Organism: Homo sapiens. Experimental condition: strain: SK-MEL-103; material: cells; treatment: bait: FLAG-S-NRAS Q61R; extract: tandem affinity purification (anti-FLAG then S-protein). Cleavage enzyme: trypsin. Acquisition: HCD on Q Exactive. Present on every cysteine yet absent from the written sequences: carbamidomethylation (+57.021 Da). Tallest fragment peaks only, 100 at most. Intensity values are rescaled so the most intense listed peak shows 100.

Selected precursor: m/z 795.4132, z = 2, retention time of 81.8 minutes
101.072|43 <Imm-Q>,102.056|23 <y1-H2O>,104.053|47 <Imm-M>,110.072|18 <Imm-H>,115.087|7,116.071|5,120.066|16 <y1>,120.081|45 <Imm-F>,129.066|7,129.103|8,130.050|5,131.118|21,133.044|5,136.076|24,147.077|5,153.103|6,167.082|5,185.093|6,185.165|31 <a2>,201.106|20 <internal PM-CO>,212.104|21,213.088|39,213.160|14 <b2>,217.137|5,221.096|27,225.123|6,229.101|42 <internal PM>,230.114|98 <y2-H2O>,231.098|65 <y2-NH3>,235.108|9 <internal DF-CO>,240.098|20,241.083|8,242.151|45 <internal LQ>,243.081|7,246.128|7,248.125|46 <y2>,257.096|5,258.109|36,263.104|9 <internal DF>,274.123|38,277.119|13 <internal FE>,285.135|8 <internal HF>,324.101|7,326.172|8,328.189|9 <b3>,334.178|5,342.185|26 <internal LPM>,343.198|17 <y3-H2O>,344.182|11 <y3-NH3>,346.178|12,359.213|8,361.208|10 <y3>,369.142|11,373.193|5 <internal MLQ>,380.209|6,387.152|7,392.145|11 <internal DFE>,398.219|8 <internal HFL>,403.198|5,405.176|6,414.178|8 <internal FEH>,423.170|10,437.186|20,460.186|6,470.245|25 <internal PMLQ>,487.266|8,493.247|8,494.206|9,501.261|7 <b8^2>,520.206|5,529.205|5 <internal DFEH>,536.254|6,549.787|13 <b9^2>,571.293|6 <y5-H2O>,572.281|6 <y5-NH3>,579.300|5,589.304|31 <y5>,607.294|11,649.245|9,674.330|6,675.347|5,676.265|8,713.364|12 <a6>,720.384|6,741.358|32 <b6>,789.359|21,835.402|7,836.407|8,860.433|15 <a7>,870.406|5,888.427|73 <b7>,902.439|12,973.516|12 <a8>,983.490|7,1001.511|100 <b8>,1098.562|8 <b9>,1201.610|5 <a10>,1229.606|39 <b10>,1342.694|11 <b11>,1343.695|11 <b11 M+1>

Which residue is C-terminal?
The residue is threonine (T).

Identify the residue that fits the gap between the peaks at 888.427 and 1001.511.
The observed gap, 113.084, agrees with the residue mass of leucine or isoleucine (L/I), 113.084.

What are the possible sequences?
VLDFEHFLPMLQT
Assignment confidence: 99%
Lower-ranked matches: -

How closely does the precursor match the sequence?
Expected m/z 795.4053; deviation +10.0 ppm.

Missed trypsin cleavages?
Count: 0.